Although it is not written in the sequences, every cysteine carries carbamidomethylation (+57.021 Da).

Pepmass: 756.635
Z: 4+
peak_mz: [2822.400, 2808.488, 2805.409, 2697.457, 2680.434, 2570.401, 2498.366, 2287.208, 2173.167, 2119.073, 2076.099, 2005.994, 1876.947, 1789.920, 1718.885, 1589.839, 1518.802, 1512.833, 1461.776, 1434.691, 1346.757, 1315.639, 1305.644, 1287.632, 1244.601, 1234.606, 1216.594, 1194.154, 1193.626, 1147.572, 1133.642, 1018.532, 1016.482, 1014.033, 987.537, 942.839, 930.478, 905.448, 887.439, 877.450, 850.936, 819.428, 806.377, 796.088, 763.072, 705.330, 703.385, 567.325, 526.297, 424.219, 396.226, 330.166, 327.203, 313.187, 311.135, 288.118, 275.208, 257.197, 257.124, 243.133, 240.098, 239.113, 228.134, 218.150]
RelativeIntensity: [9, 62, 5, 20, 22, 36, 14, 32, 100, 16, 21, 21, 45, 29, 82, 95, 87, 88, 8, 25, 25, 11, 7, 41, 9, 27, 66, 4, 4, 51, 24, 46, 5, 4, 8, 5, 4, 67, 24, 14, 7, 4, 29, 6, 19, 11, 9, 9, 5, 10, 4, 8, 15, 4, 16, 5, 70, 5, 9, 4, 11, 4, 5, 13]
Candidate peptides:
* SIETHHTVLESAEAGDNVGFNLRGVDKK (prob. 0.99)
Modified residues: none | Backbone bonds with an ion: 15 of 27 | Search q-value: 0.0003 | Protein: Elongation factor 1-alpha (ef1a, A0A060HQ54) | Location: 279-306 | Observed mass: 3022.511 Da
Fragment assignments: NL internal at 228.134, TH internal at 239.113, IE internal at 243.133, y2-H2O at 257.197, y2 at 275.208, ESA internal at 288.118, b3 at 330.166, y10++ at 567.325, b6 at 705.330, b7 at 806.377, y23+++ at 819.428, y16-H2O++ at 850.936, a8 at 877.450, b8-H2O at 887.439, b8 at 905.448, b9 at 1018.532, y10 at 1133.642, b10 at 1147.572, b11-H2O at 1216.594, b11 at 1234.606, b12-H2O at 1287.632, b12 at 1305.644, y12 at 1346.757, b13 at 1434.691, y13 at 1461.776, y14 at 1518.802, y15 at 1589.839, y16 at 1718.885, y17 at 1789.920, y18 at 1876.947, y19 at 2005.994, y20 at 2119.073, y26-H2O at 2805.409

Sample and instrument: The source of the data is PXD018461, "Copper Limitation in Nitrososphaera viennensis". The sample was prepared from Nitrososphaera viennensis EN76. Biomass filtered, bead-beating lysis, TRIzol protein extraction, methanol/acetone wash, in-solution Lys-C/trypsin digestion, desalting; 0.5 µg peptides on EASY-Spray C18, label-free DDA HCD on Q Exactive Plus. Conditions of this sample: strain: EN76; material: cells; treatment: copper limitation (TETA chelator); time: 13 days; extract: TRIzol protein extract. The protein sample was treated with trypsin for digestion. Mass spectrometer used: Q Exactive Plus. Processing: isotope clusters collapsed and converted to charge 1; other peaks left as measured.